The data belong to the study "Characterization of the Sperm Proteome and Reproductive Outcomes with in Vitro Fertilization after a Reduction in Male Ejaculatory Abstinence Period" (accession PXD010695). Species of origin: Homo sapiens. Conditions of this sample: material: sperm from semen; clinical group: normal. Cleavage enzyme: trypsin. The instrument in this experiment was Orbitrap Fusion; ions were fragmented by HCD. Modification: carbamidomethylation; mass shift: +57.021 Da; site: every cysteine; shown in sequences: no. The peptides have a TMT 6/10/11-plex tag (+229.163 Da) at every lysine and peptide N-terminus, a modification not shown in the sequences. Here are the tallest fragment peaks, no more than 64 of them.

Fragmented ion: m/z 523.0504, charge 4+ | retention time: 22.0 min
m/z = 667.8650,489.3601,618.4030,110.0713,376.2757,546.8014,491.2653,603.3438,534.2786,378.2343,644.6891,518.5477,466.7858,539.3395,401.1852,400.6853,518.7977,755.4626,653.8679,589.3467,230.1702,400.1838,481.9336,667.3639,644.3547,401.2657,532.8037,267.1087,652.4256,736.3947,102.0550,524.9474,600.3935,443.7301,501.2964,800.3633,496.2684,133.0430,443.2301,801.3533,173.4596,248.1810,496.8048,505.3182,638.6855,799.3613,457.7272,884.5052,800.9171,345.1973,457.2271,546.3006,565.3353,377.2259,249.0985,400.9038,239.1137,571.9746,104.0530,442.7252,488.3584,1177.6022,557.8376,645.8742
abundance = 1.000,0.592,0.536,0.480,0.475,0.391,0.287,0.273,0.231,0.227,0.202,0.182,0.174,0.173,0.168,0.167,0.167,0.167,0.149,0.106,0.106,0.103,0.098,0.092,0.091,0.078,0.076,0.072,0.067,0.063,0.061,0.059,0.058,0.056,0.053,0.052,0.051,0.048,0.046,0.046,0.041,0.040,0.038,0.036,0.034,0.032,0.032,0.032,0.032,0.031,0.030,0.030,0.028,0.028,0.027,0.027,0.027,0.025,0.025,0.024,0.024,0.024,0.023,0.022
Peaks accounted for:
667.8650: b7^2
489.3601: y2
618.4030: y3
110.0713: immonium H
376.2757: y1
546.8014: b5^2
491.2653: b8^3
603.3438: b6^2
534.2786: b9^3
378.2343: y4^2
518.5477: prec-H2O^4
466.7858: b4^2
518.7977: prec-NH3^4
755.4626: y4
230.1702: whole tag
401.2657: b3^2
267.1087: internal EH
736.3947: b8^2
102.0550: immonium E
600.3935: y3-H2O
133.0430: immonium C(cam)
884.5052: y5
800.9171: b9^2
345.1973: b1
249.0985: internal EH-H2O
239.1137: internal EH-CO
571.9746: b10^3
104.0530: immonium M
Peptide call: DKVMCIEHEIK - 0.99
Modifications: only the fixed ones | Molecular formula: C83[13C]12H160N19[15N]3O25S2 | Intensity explained: 71% | Bonds covered: 9 of 10 | Protein: Signal transducer and activator of transcription 1-alpha/beta (STAT1, P42224) | Location: 151-161 | Taxon: Homo sapiens | Neutral mass: 2088.172 Da | Order not shown by the fragments: K2-V3